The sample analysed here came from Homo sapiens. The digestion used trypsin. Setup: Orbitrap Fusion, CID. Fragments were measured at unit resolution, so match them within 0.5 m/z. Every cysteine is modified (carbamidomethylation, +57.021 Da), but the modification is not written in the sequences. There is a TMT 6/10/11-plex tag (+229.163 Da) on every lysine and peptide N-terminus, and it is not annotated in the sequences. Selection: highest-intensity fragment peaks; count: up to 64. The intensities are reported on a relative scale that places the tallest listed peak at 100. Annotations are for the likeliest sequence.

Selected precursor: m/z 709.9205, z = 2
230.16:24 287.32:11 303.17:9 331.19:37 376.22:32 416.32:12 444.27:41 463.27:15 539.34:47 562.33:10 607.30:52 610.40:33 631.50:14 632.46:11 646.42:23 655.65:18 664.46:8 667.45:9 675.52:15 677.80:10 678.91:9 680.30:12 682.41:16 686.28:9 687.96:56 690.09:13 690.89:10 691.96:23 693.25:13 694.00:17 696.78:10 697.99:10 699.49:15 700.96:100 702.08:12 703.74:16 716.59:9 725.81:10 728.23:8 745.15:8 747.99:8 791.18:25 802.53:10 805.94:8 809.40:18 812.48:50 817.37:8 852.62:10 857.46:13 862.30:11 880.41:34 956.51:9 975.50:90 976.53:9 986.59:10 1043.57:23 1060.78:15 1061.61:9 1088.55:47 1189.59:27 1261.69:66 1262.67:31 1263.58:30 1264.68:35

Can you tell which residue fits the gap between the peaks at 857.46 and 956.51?
Difference 99.05, in line with valine (V) (residue mass 99.07).

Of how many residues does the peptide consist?
Peptide length = 8 residues.

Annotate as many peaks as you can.
y1 +K 376.22, y2 +S 463.27, y3 +V 562.33, y4 +L 675.52, y5 +H 812.48, y7 +TF 1060.78, b3 +ETF 607.30, b5 +HL 857.46, b6 +V 956.51, b7 +S 1043.57, a1 331.19, precursor-H2O^2 700.96, y7 isotope 1061.61

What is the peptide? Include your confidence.
ETFHLVSK
Probability: 85%
Next best: TIYTTAYK - 10%